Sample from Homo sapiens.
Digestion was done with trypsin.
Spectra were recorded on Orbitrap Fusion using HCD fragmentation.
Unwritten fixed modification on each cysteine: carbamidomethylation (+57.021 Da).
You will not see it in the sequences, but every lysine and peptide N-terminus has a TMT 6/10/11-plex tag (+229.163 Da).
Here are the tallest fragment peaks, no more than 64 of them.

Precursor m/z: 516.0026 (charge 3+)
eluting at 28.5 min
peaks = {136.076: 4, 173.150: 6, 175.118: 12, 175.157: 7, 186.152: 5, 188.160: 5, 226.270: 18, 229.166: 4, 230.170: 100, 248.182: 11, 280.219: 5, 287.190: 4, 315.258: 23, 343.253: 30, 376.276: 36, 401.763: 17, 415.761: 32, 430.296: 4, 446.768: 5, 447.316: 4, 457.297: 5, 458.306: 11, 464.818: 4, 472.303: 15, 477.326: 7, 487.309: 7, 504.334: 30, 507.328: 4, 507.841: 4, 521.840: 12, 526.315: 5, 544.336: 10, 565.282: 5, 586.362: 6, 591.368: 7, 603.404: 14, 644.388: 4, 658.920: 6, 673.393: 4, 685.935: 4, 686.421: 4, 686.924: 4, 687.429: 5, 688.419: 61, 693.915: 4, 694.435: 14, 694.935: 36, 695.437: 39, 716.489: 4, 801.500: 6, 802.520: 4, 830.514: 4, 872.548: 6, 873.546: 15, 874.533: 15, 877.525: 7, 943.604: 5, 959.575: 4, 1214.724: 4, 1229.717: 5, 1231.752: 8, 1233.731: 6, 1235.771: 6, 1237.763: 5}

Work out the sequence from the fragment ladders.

Precursor m/z 516.0026 at 3+ works out to 1544.986 Da neutral mass.

Reading the y ions from the C-terminus, with water plus a proton (19.018) as the start:
y1 376.276: +357.258 = K(+229.16)
y2 504.334: +128.058 = Q
y3 603.404: +99.070 = V
y4 716.489: +113.085 = L/I
y6 959.575: +243.086 = a gap that may be D + Q, or E + N, or G + W (this step gives no order)
What remains between the final y ion and the whole peptide (MH+)? 586.42 = K(+229.16) with the terminal +229.16

b ladder as read from the N-terminus, with a proton (1.007) as the base:
b 830.514: +829.507 = a gap of unknown composition
b 943.604: +113.090 = L/I
Gap between the last b ion and the whole peptide (MH+, less water): 584.38 = a gap of unknown composition

These singly charged ions give only part of the sequence: K<gap 243.086>LVQK. I and L are not distinguished.

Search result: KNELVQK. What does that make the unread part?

243.086: NE, 243.086 by calculation
Its calculated mass is 1544.986 Da, and the precursor gives 1544.986.

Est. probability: 99%
Fragment matches: 376.28 is y1 +K; 504.33 is y2 +Q; 603.40 is y3 +V; 716.49 is y4 +L; 959.58 is y6 +NE; 830.51 is b3 +KNE; 415.76 is b3(2+); 943.60 is b4 +L; 472.30 is b4(2+); 521.84 is b5(2+) +V; 487.31 is y2-17; 802.52 is a3; 230.17 is cleaved tag